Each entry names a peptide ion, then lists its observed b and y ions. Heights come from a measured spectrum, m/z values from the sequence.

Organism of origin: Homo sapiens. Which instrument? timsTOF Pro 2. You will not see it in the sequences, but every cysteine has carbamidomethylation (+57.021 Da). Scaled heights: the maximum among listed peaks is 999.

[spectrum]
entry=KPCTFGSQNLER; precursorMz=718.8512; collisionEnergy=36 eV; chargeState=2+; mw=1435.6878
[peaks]
(304.16 999) <y2>,
(487.23 747) <b4>,
(531.29 777) <y4>,
(634.30 755) <b5>,
(803.40 392) <y7>,
(950.47 474) <y8>,
(1020.46 548) <b9>,
(1051.52 577) <y9>,
(1133.54 170) <b10>,
(1211.55 385) <y10>,
(1308.60 237) <y11>

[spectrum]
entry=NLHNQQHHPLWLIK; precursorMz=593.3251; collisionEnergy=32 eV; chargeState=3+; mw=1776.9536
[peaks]
(260.20 579) <y2>,
(365.19 712) <b3>,
(610.31 773) <b10++>,
(703.35 542) <b11++>,
(759.89 698) <b12++>,
(769.50 438) <y6>,
(775.92 999) <y12++>,
(872.41 250) <b7>,
(1009.47 405) <b8>

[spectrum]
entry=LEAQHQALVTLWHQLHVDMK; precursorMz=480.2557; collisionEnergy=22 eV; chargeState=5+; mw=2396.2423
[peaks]
(243.13 129) <b2>,
(278.15 730) <y2>,
(389.70 303) <b7++>,
(393.18 366) <y3>,
(492.25 148) <y4>,
(495.77 504) <b9++>,
(504.26 873) <y8++>,
(546.30 429) <b10++>,
(597.30 982) <y9++>,
(629.31 196) <y5>,
(653.84 187) <y10++>,
(704.36 999) <y11++>,
(707.35 264) <b6>,
(742.39 213) <y6>,
(753.90 579) <y12++>,
(778.38 247) <b7>,
(810.44 223) <y13++>,
(845.96 279) <y14++>,
(870.45 296) <y7>,
(884.98 201) <b15++>,
(891.47 293) <b8>,
(1007.51 53) <y8>,
(1091.58 155) <b10>,
(1193.59 177) <y9>

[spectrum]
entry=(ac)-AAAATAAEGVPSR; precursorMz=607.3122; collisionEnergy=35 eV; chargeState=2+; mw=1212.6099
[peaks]
(256.13 432) <b3>,
(327.17 760) <b4>,
(359.20 924) <y3>,
(515.29 447) <y5>,
(644.34 731) <y6>,
(715.37 745) <y7>,
(786.41 701) <y8>,
(887.46 410) <y9>,
(958.50 999) <y10>

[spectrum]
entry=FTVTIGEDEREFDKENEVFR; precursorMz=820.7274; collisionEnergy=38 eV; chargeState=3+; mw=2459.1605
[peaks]
(249.12 540) <b2>,
(421.26 229) <y3>,
(449.24 394) <b4>,
(619.34 229) <b6>,
(664.34 424) <y5>,
(793.38 281) <y6>,
(799.38 493) <y12++>,
(856.90 385) <y13++>,
(863.41 653) <b8>,
(921.42 376) <y14++>,
(921.48 407) <y7>,
(949.93 471) <y15++>,
(1006.47 450) <y16++>,
(1036.51 199) <y8>,
(1057.00 441) <y17++>,
(1106.53 999) <y18++>,
(1157.05 545) <y19++>

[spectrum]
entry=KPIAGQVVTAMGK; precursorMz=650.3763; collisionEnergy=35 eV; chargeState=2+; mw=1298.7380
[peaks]
(226.15 486) <b2>,
(335.17 498) <y3>,
(339.24 651) <b3>,
(406.21 486) <y4>,
(410.28 773) <b4>,
(467.30 176) <b5>,
(507.26 410) <y5>,
(595.36 203) <b6>,
(606.33 945) <y6>,
(694.42 831) <b7>,
(705.40 306) <y7>,
(793.49 371) <b8>,
(833.45 482) <y8>,
(890.48 490) <y9>,
(894.54 295) <b9>,
(961.51 999) <y10>,
(965.58 352) <b10>,
(1074.60 823) <y11>,
(1096.62 264) <b11>,
(1153.64 432) <b12>,
(1171.65 624) <y12>

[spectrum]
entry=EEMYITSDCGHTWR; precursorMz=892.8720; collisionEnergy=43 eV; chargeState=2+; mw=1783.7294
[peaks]
(259.09 520) <b2>,
(361.20 945) <y2>,
(390.13 700) <b3>,
(462.25 479) <y3>,
(553.20 670) <b4>,
(599.30 275) <y4>,
(656.33 287) <y5>,
(666.28 598) <b5>,
(767.33 437) <b6>,
(816.36 736) <y6>,
(931.38 257) <y7>,
(969.39 293) <b8>,
(1018.42 999) <y8>,
(1119.46 449) <y9>,
(1186.44 730) <b10>,
(1232.55 634) <y10>,
(1395.61 60) <y11>

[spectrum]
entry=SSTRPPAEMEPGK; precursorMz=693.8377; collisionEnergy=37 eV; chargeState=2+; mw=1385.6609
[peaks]
(301.19 999) <y3>,
(430.23 533) <y4>,
(432.22 733) <b4>,
(826.41 814) <b8>,
(957.45 688) <b9>,
(1086.49 666) <b10>

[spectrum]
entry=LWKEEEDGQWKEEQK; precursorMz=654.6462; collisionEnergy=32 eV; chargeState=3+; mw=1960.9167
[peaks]
(275.17 615) <y2>,
(424.22 747) <y6++>,
(516.76 385) <y8++>,
(533.26 548) <y4>,
(574.27 517) <y9++>,
(638.79 420) <y10++>,
(661.35 429) <y5>,
(686.35 765) <b5>,
(703.32 703) <y11++>,
(767.84 473) <y12++>,
(779.86 438) <b12++>,
(815.39 398) <b6>,
(831.88 919) <y13++>,
(844.38 999) <b13++>,
(847.43 159) <y6>,
(908.41 561) <b14++>,
(924.92 663) <y14++>,
(930.42 385) <b7>,
(1147.54 362) <y9>,
(1301.58 208) <b10>,
(1405.62 340) <y11>

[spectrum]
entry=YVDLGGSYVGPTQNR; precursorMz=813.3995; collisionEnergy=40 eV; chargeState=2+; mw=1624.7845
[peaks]
(263.14 228) <b2>,
(289.16 206) <y2>,
(378.17 579) <b3>,
(417.22 197) <y3>,
(491.25 160) <b4>,
(518.27 143) <y4>,
(548.27 355) <b5>,
(605.29 62) <b6>,
(615.32 218) <y5>,
(672.34 999) <y6>,
(692.33 210) <b7>,
(771.41 980) <y7>,
(855.39 66) <b8>,
(934.47 185) <y8>,
(954.46 210) <b9>,
(1021.51 154) <y9>,
(1078.53 565) <y10>,
(1108.53 106) <b11>,
(1135.55 170) <y11>,
(1248.63 212) <y12>,
(1363.66 206) <y13>

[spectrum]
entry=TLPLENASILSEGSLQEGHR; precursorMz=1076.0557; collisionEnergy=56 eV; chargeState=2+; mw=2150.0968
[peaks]
(312.19 526) <b3>,
(369.20 892) <y3>,
(498.24 999) <y4>,
(554.32 669) <b5>,
(626.30 285) <y5>,
(739.38 678) <y6>,
(739.40 901) <b7>,
(883.44 401) <y8>,
(1099.51 820) <y10>,
(1212.60 535) <y11>,
(1325.68 669) <y12>,
(1325.69 187) <b13>,
(1483.75 401) <y14>